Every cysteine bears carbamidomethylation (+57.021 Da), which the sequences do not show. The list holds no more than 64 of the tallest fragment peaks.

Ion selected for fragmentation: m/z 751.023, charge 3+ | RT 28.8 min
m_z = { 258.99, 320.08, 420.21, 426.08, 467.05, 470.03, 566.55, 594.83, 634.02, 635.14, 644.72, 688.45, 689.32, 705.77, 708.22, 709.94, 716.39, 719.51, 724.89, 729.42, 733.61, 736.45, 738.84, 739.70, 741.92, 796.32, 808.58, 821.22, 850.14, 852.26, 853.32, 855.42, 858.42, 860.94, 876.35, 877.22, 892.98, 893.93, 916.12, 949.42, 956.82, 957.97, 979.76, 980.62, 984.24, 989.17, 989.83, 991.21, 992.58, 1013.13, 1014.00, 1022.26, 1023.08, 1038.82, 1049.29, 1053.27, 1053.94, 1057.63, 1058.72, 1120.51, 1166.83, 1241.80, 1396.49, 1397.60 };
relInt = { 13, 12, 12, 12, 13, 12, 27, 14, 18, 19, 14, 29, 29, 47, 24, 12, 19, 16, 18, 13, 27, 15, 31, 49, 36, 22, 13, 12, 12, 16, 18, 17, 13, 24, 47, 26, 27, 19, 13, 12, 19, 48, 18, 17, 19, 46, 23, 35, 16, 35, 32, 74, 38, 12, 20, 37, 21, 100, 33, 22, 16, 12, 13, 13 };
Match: HAEEKFIEFEDSQEQEKK
Estimated probability: 0.99
Modified residues: none; Calculated mass: 2250.0441 Da; Share of listed intensity explained: 40%; Protein: C-Jun-amino-terminal kinase-interacting protein 4 (SPAG9, O60271); Location: 98-115; Observed mass: 2250.047 Da
Fragment assignments:
467.05: b4
566.55: b9 2+
634.02: y10 2+
688.45: b11 2+
741.92: b6
855.42: b7
876.35: y7
877.22: y7 iso1
892.98: y14 2+
979.76: b16-H2O 2+
984.24: b8
989.17: b16 2+
991.21: y8
1022.26: y16 2+
1053.27: b17 2+
1057.63: y17 2+
1120.51: y9
1396.49: y11
1397.60: y11 iso1

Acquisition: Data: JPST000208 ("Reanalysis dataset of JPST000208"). Source species: Homo sapiens. Sample details: material: cultured cells; health: colorectal cancer; mixed cell lines: SW480 (non-metastatic) and SW620 (metastatic). Protein cleavage by trypsin. Data were collected on LTQ Orbitrap Velos. MS2 resolution: low (0.5 m/z tolerance).